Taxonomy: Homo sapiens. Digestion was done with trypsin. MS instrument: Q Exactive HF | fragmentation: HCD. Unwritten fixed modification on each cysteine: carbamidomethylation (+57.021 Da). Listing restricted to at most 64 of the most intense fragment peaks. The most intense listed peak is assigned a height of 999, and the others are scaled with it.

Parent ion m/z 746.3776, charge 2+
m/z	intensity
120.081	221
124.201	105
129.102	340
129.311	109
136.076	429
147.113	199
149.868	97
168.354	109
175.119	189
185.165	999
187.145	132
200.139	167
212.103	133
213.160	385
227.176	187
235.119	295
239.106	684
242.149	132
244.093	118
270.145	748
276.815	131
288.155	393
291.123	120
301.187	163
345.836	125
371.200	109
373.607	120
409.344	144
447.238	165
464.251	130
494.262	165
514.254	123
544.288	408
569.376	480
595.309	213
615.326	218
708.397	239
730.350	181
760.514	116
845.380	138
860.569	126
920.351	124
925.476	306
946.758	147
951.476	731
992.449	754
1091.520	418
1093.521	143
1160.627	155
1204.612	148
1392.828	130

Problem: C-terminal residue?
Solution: Lysine (K)

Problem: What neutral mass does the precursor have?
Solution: Multiplying (m/z − 1.00728) by 2 gives a neutral mass of 1490.741 Da.

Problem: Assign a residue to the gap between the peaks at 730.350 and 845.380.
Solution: The gap amounts to 115.030; the matching residue is aspartate (D) at residue mass 115.027.

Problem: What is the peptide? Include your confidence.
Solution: {"SSILVFDDAPHYK": "99%"}

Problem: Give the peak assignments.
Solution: y1+ (147.113), y3+ (447.238), y4+ (544.288), y5+ (615.326), y6+ (730.350), y7+ (845.380), y8+ (992.449), y9+ (1091.520), y10+ (1204.612), b3+ (288.155), y1-H2O+ (129.102), b3-H2O+ (270.145), immonium F (120.081), immonium Y (136.076)

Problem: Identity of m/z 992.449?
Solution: The ion observed at m/z 992.449 is y8+. It represents the last 8 residues (FDDAPHYK), charge 1+.